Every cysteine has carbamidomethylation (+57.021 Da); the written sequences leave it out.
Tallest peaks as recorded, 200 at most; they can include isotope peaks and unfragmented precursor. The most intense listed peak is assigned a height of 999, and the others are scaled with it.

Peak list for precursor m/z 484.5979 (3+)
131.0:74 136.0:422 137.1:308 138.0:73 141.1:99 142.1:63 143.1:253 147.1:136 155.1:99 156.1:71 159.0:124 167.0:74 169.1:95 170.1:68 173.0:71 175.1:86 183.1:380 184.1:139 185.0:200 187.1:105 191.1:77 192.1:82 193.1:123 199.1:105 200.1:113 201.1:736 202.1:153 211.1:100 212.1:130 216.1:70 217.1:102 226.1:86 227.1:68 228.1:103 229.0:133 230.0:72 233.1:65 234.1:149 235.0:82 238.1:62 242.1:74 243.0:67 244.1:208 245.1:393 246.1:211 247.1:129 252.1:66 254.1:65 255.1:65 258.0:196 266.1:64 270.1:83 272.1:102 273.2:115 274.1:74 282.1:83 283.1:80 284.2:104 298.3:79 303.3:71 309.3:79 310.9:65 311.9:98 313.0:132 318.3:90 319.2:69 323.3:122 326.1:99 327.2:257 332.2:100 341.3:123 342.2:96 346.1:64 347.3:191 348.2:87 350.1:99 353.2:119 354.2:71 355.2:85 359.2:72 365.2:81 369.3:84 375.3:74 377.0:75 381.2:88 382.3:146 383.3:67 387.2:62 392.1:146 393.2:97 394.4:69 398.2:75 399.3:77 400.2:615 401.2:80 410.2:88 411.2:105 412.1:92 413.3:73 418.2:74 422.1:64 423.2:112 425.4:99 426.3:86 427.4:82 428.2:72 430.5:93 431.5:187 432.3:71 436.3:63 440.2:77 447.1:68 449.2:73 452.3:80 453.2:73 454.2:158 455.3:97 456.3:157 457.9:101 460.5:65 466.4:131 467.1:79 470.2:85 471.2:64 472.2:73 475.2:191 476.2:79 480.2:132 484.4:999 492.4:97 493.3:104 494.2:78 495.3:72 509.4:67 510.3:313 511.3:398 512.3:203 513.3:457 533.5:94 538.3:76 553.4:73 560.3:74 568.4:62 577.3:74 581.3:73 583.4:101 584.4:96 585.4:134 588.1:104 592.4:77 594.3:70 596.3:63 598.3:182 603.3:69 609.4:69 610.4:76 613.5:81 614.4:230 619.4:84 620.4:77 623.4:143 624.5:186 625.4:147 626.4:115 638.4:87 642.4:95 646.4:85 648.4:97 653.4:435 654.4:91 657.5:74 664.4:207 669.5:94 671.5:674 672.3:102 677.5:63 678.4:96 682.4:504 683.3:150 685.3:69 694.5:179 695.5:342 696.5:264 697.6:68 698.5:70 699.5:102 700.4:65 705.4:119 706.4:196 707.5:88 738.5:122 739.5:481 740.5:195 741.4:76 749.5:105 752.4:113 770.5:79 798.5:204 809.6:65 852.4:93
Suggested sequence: DIK[Label:13C(6)15N(2)]DTTVGTLSQR[Label:13C(6)15N(4)], 99%
Molecular formula: C47[13C]12H104N12[15N]6O23
Monoisotopic mass: 1450.7746 Da
Intensity explained: 17%
Bonds covered: 9 of 12
Protein match: 26S proteasome non-ATPase regulatory subunit 7 (PSMD7, P51665)
Position in protein: 178-190
Protein's organism: Homo sapiens
Marked peaks: 185.0 [y1]; 400.2 [y3]; 513.3 [y4]; 614.4 [y5]; 671.5 [y6]; 365.2 [b3]; 183.1 [b3++]; 480.2 [b4]; 581.3 [b5]; 682.4 [b6]; 201.1 [a2]; 401.2 [y3 iso1]; 672.3 [y6 iso1]; 683.3 [b6 iso1]

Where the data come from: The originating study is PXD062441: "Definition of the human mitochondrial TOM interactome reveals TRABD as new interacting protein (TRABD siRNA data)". Species: Homo sapiens. Sample details: strain: HEK293 Flp-In T-REx; material: whole cell lysate; medium: SILAC DMEM high glucose with 10% dialyzed FBS; time: 72 h after siRNA transfection; silac mix: TRABD siRNA versus non-targeting siRNA. The peptides come from proteins digested with trypsin. Which instrument and fragmentation? Orbitrap Ascend and HCD. Expect fragment mass errors of up to 0.5 m/z.